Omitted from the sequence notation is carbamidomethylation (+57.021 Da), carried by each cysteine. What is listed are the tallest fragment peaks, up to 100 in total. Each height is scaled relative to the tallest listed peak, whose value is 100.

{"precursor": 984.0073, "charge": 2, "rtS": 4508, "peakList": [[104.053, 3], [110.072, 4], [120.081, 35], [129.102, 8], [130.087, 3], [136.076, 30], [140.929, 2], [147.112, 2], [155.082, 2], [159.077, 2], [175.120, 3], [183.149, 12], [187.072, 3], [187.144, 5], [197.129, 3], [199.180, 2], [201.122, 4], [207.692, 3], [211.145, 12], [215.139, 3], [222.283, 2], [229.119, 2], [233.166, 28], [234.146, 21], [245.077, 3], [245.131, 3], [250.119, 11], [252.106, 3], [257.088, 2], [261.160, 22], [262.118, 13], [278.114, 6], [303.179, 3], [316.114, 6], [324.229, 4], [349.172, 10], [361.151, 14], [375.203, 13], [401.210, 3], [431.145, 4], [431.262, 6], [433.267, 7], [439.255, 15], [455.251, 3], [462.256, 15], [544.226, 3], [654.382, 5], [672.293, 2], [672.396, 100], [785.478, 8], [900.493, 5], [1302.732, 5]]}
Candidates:
  LFNYTLDAEDIPLLDSK: 99%
Mods: none
Chemical formula: C90H139N19O30
Explained intensity: 83%
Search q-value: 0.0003
From protein: Protein translocase subunit SecA (secA, A0AAE6M922)
Location: 726-742
Observed mass: 1966.000 Da
Peak labels: imm F = 120.081 | y1-H2O = 129.102 | y1-NH3 = 130.087 | imm Y = 136.076 | y1 = 147.112 | int DA-CO = 159.077 | int IP-CO = 183.149 | int DA = 187.072 | int TL-CO = 187.144 | int TL-H2O = 197.129 | int LD-CO = 201.122 | int IP = 211.145 | int TL = 215.139 | int LD = 229.119 | a2 = 233.166 | y2 = 234.146 | int ED = 245.077 | int NY-CO = 250.119 | b2 = 261.160 | int FN = 262.118 | int NY = 278.114 | int DAE = 316.114 | int IPL = 324.229 | y3 = 349.172 | b3 = 375.203 | int DAED = 431.145 | int DIPL = 439.255 | y4 = 462.256 | y6-H2O = 654.382 | y6 = 672.396 | y7 = 785.478

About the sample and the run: Sample details: material: cell pellet. Enzyme used for proteolysis: trypsin. What were the spectra measured on? Q Exactive.